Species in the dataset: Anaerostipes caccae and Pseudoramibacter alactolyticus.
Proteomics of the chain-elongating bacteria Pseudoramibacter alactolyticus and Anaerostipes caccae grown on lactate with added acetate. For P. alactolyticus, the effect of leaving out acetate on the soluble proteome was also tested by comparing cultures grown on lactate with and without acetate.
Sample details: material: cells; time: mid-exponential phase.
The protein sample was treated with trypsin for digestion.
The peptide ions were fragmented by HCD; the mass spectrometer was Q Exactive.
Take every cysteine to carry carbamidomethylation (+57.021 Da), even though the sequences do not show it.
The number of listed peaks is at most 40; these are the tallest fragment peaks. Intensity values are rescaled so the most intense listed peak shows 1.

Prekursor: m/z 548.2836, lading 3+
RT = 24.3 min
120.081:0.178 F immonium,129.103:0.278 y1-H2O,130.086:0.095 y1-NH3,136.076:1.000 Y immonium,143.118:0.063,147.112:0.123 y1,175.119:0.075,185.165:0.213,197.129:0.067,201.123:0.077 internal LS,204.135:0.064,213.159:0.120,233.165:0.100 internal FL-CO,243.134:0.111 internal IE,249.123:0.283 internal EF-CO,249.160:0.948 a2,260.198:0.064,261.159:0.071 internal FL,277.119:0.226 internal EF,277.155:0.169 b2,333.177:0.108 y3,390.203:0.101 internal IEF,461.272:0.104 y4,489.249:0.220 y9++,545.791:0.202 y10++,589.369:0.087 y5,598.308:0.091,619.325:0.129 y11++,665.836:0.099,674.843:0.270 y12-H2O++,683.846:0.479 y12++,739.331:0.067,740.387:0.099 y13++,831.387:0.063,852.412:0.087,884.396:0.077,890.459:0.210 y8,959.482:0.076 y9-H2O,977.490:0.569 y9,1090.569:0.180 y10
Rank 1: YIEFLSGEDKKGEK - very high, 99%
Molecular formula: C74H115N17O25; Calculated monoisotopic mass: 1641.8250 Da; Share of listed intensity explained: 85%; Bond coverage: 10 of 13; From protein: Cell shape-determining protein MreB (mreB, B0MHP8); Residues: 321-334; Species: Anaerostipes caccae; Residues whose order the peaks leave open: G7-D9, G12-E13